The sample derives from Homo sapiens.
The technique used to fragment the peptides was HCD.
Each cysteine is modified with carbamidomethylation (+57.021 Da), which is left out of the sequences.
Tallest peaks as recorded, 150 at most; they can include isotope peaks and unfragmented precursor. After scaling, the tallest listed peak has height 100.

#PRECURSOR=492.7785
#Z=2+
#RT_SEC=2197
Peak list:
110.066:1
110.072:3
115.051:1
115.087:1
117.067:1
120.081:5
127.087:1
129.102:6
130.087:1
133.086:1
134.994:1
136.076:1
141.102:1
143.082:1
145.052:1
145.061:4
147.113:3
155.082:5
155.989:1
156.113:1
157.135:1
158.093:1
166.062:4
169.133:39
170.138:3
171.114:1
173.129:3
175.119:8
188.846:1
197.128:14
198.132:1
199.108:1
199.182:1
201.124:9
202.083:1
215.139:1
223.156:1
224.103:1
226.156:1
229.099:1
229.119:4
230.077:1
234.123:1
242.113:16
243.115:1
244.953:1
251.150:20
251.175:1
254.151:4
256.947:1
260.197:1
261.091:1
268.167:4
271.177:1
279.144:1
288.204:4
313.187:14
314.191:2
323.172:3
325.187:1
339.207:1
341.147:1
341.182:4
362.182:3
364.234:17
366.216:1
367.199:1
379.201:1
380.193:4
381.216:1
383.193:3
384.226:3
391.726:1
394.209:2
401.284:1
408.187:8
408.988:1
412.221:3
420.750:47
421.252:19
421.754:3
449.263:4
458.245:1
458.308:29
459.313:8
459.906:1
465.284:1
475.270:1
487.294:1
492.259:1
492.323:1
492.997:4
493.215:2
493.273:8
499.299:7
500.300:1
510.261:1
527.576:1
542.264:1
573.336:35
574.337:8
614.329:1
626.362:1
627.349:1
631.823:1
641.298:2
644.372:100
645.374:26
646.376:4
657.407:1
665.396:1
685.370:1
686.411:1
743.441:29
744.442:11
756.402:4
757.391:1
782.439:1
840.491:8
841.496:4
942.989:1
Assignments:
  644.372 y6
  420.750 y8^2
  169.133 internal PV-28
  573.336 y5
  743.441 y7
  458.308 y4
  645.374 y6 13C
  421.252 y8^2 13C
  242.113 b3
  313.187 a4
  197.128 internal PV
  744.442 y7 13C
  175.119 y1
  840.491 y8
  574.337 y5 13C
  459.313 y4 13C
  155.082 internal GP
  646.376 y6 13C2
  341.182 b4
  449.263 y9^2
  145.061 b2
  841.496 y8 13C
  288.204 y2
  268.167 internal PVA
  254.151 internal GPV
  170.138 internal PV-28 13C
  412.221 b5
  323.172 b4-18
  384.226 a5
  383.193 internal PVAD
  421.754 y8^2 13C2
  394.209 b5-18
  314.191 a4 13C
  127.087 internal GP-28
  271.177 y2-17
  198.132 internal PV 13C
  626.362 y6-18
  224.103 b3-18
  627.349 y6-17
  243.115 b3 13C
  325.187 internal GPVA
  401.284 y3
  117.067 a2
  171.114 internal VA
  158.093 y1-17
Leading candidate: SGPVADGIIR
Reliability: 99%
Source protein: Protein sprouty homolog 2 (SPRY2, O43597)
Precursor neutral mass: 983.542 Da